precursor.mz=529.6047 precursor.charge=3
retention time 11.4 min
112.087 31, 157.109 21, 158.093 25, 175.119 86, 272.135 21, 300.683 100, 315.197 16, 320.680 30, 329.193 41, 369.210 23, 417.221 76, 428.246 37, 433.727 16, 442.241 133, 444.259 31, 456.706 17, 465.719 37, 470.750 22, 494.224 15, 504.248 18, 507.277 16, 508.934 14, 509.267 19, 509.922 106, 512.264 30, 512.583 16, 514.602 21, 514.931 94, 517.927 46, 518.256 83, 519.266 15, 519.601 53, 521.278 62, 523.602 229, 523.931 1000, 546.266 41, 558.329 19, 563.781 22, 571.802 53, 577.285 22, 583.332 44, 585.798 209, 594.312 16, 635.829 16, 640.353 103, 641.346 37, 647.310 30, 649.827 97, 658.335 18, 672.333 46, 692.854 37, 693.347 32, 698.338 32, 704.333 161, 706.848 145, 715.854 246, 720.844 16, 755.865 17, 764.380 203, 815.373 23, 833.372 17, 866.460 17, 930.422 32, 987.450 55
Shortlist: {"RSSIRGPEGTEQNR": 0.99}
PTMs: none | Chemical formula: C62H107N25O24 | Monoisotopic mass: 1585.7921 Da | Precursor error: +0.1 ppm | Explained intensity: 74% | Bonds covered: 12 of 13 | Measured neutral mass: 1585.792 Da | Residues whose order the peaks leave open: S3-I4
Peaks accounted for:
mz,ion
112.087,Imm-R-NH3
157.109,y1-H2O
158.093,y1-NH3
175.119,y1
272.135,y2-NH3
300.683,b5 2+
320.680,b6-NH3 2+
329.193,b6 2+
369.210,b7-NH3 2+
417.221,y3
433.727,b8-NH3 2+
442.241,b8 2+
444.259,b4
465.719,y8 2+
470.750,b9 2+
494.224,y9 2+
521.278,b10 2+
523.602,precursor-H2O 3+
523.931,precursor-NH3 3+
546.266,y4
577.285,b11-NH3 2+
583.332,b5-NH3
585.798,b11 2+
640.353,b6-NH3
647.310,y5
649.827,b12 2+
672.333,y12 2+
698.338,b13-NH3 2+
704.333,y6
706.848,b13 2+
715.854,y13 2+
833.372,y7
930.422,y8
987.450,y9

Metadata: Recorded for this sample: run type: standard. The technique used to fragment the peptides was HCD. These are synthetic peptides, not a digest.